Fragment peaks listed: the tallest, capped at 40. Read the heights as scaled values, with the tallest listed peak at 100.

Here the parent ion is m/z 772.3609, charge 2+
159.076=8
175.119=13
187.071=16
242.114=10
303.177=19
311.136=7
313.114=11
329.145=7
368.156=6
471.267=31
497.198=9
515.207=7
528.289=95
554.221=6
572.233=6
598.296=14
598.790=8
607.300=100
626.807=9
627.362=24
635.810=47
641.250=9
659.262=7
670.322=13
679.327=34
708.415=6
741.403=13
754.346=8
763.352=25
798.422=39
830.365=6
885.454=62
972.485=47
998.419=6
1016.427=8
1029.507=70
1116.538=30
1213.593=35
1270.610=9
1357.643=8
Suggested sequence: GESGPSGSSGNVGPAGAR, very high, 99%
Elemental formula: C60H98N22O26 | Theoretical neutral mass: 1542.7023 Da | Error: +3.2 ppm | Measured neutral mass: 1542.707 Da | Order not fixed by the main ion series: G1-E2, P14-A15, G16-A17
Fragment annotation:
175.119	y1+
303.177	y3+
471.267	y5+
528.289	y6+
627.362	y7+
741.403	y8+
798.422	y9+
885.454	y10+
972.485	y11+
1029.507	y12+
1116.538	y13+
1213.593	y14+
607.300	y14++
1270.610	y15+
635.810	y15++
1357.643	y16+
679.327	y16++
187.071	b2+
515.207	b6+
572.233	b7+
659.262	b8+
1016.427	b12+
598.296	y14-H2O++
598.790	y14-NH3++
626.807	y15-H2O++
670.322	y16-H2O++
313.114	b4-H2O+
497.198	b6-H2O+
554.221	b7-H2O+
641.250	b8-H2O+
998.419	b12-H2O+
159.076	a2+
763.352	precursor-H2O++
242.114	internal SGP
329.145	internal SGPS

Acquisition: Sample organism: Scophthalmus maximus. Experimental condition: material: liver lipid droplets; time: 48 hours post-injection; treatment: PBS injection (control). Digestion of the proteins employed trypsin. Fragmentation by HCD; spectra measured on Q Exactive HF.